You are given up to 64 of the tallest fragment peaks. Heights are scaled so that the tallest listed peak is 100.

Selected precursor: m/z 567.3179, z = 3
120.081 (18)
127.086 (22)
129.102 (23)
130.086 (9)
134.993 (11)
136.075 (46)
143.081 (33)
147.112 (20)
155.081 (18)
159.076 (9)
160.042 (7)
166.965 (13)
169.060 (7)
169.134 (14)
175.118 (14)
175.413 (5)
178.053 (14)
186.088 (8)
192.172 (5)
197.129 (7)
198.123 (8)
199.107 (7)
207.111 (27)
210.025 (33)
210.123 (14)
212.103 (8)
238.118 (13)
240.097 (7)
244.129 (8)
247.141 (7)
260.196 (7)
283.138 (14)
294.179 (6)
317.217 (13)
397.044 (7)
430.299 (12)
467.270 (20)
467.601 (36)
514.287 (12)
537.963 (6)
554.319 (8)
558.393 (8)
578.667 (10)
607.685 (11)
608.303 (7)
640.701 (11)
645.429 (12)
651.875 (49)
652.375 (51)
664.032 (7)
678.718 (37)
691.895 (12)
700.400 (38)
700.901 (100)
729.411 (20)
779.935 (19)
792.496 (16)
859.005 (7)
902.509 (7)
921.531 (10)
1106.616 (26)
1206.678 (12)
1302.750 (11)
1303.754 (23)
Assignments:
147.112 y1+ +K
260.196 y2+ +L
317.217 y3+ +G
430.299 y4+ +L
558.393 y5+ +K
645.429 y6+ +S
792.496 y7+ +F
921.531 y8+ +E
1106.616 y10+ +GQ
1302.750 y12+ +PV
651.875 y12++
700.400 y13++ +P
143.081 b2+ +AA
244.129 b3+ +T
129.102 y1-H2O+
130.086 y1-NH3+
691.895 y13-NH3++
283.138 b4-H2O+
294.179 internal PPV
608.303 internal PPVGQE
120.081 F immonium
652.375 y12++ iso1
Possible identities:
1) AATGPPVGQEFSKLGLK, confident, 99%
Monoisotopic mass: 1698.9305 Da; Error: +0.8 ppm; Matched intensity: 37%; Measured neutral mass: 1698.932 Da

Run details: The study's record names Leishmania tarentolae and Trypanosoma cruzi cruzi. The protease used was trypsin. Which instrument? Q Exactive.